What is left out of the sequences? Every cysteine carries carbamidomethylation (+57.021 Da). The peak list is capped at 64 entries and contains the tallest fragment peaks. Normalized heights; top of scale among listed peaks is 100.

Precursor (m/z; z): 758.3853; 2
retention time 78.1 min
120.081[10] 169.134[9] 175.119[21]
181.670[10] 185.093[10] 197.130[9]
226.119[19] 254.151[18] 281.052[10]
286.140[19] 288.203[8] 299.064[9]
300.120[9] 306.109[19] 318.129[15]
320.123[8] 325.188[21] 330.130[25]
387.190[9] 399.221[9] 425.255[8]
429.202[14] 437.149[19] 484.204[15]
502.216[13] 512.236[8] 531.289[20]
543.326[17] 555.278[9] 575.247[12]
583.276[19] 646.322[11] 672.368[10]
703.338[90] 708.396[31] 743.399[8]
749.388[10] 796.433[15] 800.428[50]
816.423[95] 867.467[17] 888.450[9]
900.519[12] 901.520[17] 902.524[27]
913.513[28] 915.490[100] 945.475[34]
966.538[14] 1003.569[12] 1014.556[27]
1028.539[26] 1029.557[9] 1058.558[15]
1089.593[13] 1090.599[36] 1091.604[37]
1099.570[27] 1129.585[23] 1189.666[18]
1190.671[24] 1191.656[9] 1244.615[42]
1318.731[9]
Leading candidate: ATVDDVVLGDNELR
Confidence: 99%
Next best: nothing close
Mods: none | Chemical formula: C63H106N18O25 | Protein: Uncharacterized protein Rv2850c (Rv2850c, P9WPR3) | Species: Mycobacterium tuberculosis | Measured neutral mass: 1514.756 Da | Stretches of unproven order: A1-V3, N11-E12
Labelled peaks:
120.081[10] [?] 169.134[9] [?] 175.119[21] [y1]
181.670[10] [?] 185.093[10] [?] 197.130[9] [?]
226.119[19] [?] 254.151[18] [b3-18] 281.052[10] [?]
286.140[19] [int. LGD] 288.203[8] [y2] 299.064[9] [?]
300.120[9] [?] 306.109[19] [?] 318.129[15] [?]
320.123[8] [?] 325.188[21] [?] 330.130[25] [int. VDD]
387.190[9] [b4] 399.221[9] [?] 425.255[8] [?]
429.202[14] [int. VDDV] 437.149[19] [?] 484.204[15] [b5-18]
502.216[13] [b5] 512.236[8] [?] 531.289[20] [y4]
543.326[17] [?] 555.278[9] [?] 575.247[12] [?]
583.276[19] [b6-18] 646.322[11] [y5] 672.368[10] [?]
703.338[90] [y6] 708.396[31] [?] 743.399[8] [?]
749.388[10] [precursor-18^2+] 796.433[15] [?] 800.428[50] [?]
816.423[95] [y7] 867.467[17] [?] 888.450[9] [?]
900.519[12] [?] 901.520[17] [?] 902.524[27] [?]
913.513[28] [?] 915.490[100] [y8] 945.475[34] [?]
966.538[14] [?] 1003.569[12] [?] 1014.556[27] [y9]
1028.539[26] [?] 1029.557[9] [?] 1058.558[15] [?]
1089.593[13] [?] 1090.599[36] [?] 1091.604[37] [?]
1099.570[27] [?] 1129.585[23] [y10] 1189.666[18] [?]
1190.671[24] [?] 1191.656[9] [?] 1244.615[42] [y11]
1318.731[9] [?]

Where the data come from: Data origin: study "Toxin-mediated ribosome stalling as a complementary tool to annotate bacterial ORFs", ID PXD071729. Species sampled: Mycobacterium tuberculosis H37Rv. Enzyme used for proteolysis: trypsin. The instrument was Orbitrap Eclipse.